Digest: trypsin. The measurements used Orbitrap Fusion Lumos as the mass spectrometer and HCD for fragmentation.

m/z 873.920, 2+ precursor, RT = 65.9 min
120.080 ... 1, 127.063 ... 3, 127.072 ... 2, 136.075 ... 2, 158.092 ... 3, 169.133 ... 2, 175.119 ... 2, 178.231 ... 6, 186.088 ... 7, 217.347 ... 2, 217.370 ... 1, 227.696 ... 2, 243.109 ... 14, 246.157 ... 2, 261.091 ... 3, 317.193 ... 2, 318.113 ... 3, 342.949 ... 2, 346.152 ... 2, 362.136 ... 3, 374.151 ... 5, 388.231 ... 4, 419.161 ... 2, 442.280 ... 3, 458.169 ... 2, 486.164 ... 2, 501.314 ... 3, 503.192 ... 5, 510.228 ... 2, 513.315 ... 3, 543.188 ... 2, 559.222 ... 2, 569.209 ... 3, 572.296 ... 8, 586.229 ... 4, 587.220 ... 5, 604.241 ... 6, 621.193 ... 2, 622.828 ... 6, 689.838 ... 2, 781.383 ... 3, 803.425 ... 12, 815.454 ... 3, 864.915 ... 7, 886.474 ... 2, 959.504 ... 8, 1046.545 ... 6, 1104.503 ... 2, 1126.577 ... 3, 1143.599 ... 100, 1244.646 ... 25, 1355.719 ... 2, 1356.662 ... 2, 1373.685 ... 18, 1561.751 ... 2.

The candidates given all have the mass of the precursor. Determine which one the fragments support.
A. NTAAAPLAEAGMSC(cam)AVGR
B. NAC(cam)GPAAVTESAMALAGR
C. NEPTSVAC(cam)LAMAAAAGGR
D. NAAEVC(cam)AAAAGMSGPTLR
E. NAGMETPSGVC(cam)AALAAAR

Answer E: NAGMETPSGVC(cam)AALAAAR. Matched b and y ion counts: 1 for A, 4 for B, 1 for C, 4 for D and 20 for E.

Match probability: 99%
What each peak is: a2+ = 158.092, y1+ = 175.119, b2+ = 186.088, b3+ = 243.109, y2+ = 246.157, ME internal = 261.091, y3+ = 317.193, GME internal = 318.113, b4+ = 374.151, y4+ = 388.231, GMET internal = 419.161, b5-NH3+ = 486.164, y5+ = 501.314, b5+ = 503.192, y12++ = 572.296, b6-H2O+ = 586.229, b6-NH3+ = 587.220, b6+ = 604.241, y13++ = 622.828, y16++ = 781.383, y8+ = 803.425, prec-H2O++ = 864.915, y10+ = 959.504, y11+ = 1046.545, y12-NH3+ = 1126.577, y12+ = 1143.599, y13+ = 1244.646, y14-NH3+ = 1356.662, y14+ = 1373.685, y16+ = 1561.751